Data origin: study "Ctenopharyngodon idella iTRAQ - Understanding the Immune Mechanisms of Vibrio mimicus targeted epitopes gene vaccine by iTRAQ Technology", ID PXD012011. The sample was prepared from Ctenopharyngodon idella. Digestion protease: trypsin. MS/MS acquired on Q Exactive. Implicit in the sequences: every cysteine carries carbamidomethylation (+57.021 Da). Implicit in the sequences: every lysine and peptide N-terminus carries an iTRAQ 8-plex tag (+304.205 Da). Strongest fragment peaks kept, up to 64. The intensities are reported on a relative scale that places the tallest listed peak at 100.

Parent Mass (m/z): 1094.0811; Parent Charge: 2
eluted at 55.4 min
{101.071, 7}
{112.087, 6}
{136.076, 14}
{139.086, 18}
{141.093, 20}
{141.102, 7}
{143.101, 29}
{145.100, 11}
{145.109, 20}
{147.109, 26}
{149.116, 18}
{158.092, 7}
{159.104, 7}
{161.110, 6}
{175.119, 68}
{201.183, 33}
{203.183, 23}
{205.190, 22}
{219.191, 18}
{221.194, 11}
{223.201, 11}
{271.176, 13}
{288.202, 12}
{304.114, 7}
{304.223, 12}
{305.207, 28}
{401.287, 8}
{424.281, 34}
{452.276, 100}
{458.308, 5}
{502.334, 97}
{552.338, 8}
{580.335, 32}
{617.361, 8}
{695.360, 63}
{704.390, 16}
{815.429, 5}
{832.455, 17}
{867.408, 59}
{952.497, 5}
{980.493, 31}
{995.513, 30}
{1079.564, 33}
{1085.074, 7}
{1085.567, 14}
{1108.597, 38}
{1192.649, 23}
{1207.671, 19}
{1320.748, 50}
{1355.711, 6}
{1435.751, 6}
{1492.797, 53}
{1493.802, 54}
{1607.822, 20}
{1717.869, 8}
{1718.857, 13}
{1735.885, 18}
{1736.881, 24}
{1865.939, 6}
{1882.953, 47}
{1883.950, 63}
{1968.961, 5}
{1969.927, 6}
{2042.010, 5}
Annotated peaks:
imm Q	101.071
imm R-NH3	112.087
imm Y	136.076
y1-NH3	158.092
y1	175.119
y2-NH3	271.176
y2	288.202
int(SN[+0.9840]T)	304.114
y3	401.287
a1	424.281
b1	452.276
y4	502.334
a2	552.338
b2	580.335
y5	617.361
b3	695.360
y6	704.390
y7-NH3	815.429
y7	832.455
b5	867.408
a6	952.497
b6	980.493
y8	995.513
b7	1079.564
precursor-H2O++	1085.074
precursor-NH3++	1085.567
y9	1108.597
b8	1192.649
y10	1207.671
y11	1320.748
b9	1355.711
y13	1492.797
y13 M+1	1493.802
y14	1607.822
y15-H2O	1717.869
y15-NH3	1718.857
y15	1735.885
y15 M+1	1736.881
Proposed peptide: FQDGDLVLYQSN[+0.9840]TILR
Conf.: 99%
PTMs: deamidation on N12
Monoisotopic mass: 2186.1526 Da
Precursor mass error: -2.3 ppm
Explained intensity: 69%
Cleavages seen: 14 of 15
Neutral mass: 2186.148 Da
Order not shown by the fragments: G4-D5